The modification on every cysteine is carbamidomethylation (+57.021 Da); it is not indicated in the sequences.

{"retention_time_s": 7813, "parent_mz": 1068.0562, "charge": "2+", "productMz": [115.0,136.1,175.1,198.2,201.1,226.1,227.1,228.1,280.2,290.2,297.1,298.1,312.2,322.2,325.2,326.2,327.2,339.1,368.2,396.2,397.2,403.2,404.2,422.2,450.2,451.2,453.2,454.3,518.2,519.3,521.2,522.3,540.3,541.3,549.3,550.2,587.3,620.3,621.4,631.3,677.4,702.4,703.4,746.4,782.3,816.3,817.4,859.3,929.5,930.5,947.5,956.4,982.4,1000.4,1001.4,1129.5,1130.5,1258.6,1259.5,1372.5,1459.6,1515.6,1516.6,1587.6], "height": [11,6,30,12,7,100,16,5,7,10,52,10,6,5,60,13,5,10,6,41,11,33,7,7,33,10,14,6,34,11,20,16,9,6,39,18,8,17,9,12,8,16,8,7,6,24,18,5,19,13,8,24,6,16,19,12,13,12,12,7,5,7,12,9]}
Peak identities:
549.3 → b5
518.2 → y4
450.2 → b4
403.2 → y3
175.1 → y1
816.3 → y7
521.2 → a5
929.5 → y8
550.2 → b5 13C
620.3 → b6
1000.4 → y9
702.4 → y6
930.5 → y8 13C
1129.5 → y10
1258.6 → y11
631.3 → y5
1259.5 → y11 13C
519.3 → y4 13C
290.2 → y2
451.2 → b4 13C
621.4 → b6 13C
703.4 → y6 13C
677.4 → b7
422.2 → a4
404.2 → y3 13C
746.4 → b8-H2O
982.4 → y9-H2O
322.2 → b3
859.3 → b9-H2O
Best hit: [Glu->pyro-Glu]-EIPQVAGSLEEALNALDLDR - fair, 70%

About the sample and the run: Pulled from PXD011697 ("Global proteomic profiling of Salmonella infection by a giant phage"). Origin (species): Salmonella phage SPN3US. Sample conditions: material: cells; medium: M9CA medium with glucose. Digestion enzyme: trypsin. Acquired on Orbitrap Fusion Lumos. Fragment m/z values are accurate only to about 0.5.